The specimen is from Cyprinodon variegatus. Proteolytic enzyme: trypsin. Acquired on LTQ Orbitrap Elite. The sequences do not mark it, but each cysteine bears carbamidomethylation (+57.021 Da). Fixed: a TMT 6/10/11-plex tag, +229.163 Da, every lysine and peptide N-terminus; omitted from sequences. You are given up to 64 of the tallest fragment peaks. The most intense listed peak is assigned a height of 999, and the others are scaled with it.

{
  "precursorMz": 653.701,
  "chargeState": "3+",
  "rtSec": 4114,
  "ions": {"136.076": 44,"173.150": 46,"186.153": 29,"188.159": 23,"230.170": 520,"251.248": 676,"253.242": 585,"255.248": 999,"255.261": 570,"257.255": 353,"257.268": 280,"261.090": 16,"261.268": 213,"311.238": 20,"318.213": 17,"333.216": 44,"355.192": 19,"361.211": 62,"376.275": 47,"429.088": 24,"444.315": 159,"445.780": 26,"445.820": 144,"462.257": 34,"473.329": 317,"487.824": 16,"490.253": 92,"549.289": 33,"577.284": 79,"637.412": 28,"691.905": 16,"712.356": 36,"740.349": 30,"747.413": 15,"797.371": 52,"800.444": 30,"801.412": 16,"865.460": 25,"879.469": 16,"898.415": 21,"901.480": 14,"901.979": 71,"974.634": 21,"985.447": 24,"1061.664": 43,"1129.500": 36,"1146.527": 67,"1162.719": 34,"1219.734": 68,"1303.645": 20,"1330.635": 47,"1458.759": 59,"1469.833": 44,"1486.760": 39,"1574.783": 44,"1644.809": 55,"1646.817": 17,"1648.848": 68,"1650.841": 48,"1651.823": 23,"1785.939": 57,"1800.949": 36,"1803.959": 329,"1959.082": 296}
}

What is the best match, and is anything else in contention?
MESYGTSSGKPK
Probability correct: 99%
Alternative assignments: none in contention

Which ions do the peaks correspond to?
136.076 is immonium Y, 230.170 is tag ion, 333.216 is a1, 361.211 is b1, 376.275 is y1, 462.257 is a2, 473.329 is y2, 487.824 is y5^2+, 490.253 is b2, 549.289 is a3, 577.284 is b3, 691.905 is y9^2+, 712.356 is a4, 740.349 is b4, 797.371 is b5, 898.415 is b6, 974.634 is y5, 985.447 is b7, 1061.664 is y6, 1129.500 is b9, 1162.719 is y7, 1219.734 is y8, 1458.759 is a10, 1469.833 is y10, 1486.760 is b10, 1959.082 is p